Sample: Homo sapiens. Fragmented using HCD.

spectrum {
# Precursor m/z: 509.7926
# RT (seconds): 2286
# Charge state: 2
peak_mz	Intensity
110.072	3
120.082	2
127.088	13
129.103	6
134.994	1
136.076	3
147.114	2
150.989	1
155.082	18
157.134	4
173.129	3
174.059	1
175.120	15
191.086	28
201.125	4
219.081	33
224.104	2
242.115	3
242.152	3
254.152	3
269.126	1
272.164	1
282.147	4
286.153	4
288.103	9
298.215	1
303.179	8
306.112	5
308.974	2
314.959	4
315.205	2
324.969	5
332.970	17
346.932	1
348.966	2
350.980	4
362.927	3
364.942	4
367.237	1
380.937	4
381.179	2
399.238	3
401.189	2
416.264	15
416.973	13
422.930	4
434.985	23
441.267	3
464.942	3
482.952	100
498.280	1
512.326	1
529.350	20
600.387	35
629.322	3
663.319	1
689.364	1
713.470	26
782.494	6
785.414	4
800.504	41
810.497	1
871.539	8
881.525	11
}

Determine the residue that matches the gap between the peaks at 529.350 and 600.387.
For a gap of 71.037, the match is alanine (A), with residue mass 71.037.

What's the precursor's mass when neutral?
1017.571 Da = 2 × (m/z − 1.00728).

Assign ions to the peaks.
800.504 y7+; 600.387 y5+; 219.081 b2+; 191.086 a2+; 713.470 y6+; 529.350 y4+; 155.082 b2-CH4SO+; 416.264 y3+; 175.120 y1+; 288.103 b3-H2O+; 303.179 y2+; 871.539 y8+; 782.494 y7-H2O+; 306.112 b3+; 286.153 y2-NH3+; 201.125 SL internal; 399.238 y3-NH3+; 254.152 ASL-H2O internal; 242.115 b3-CH4SO+; 173.129 SL-CO internal; 242.152 LQ internal; 401.189 b4-H2O+; 512.326 y4-NH3+; 272.164 ASL internal; 298.215 LAL internal

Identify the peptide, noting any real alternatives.
M[+15.9949]ASLALLQR
Probability: 99%
Alternative assignments: none

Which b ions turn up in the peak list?
b2 and b3.

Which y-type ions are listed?
y1, y2, y3, y4, y5, y6, y7 and y8.

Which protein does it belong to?
Vacuolar protein sorting-associated protein 29 (VPS29, Q9UBQ0), residues 96 to 104.

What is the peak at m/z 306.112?
The peak at m/z 306.112 belongs to b3+, i.e. the first 3 residues (MAS), charge 1+.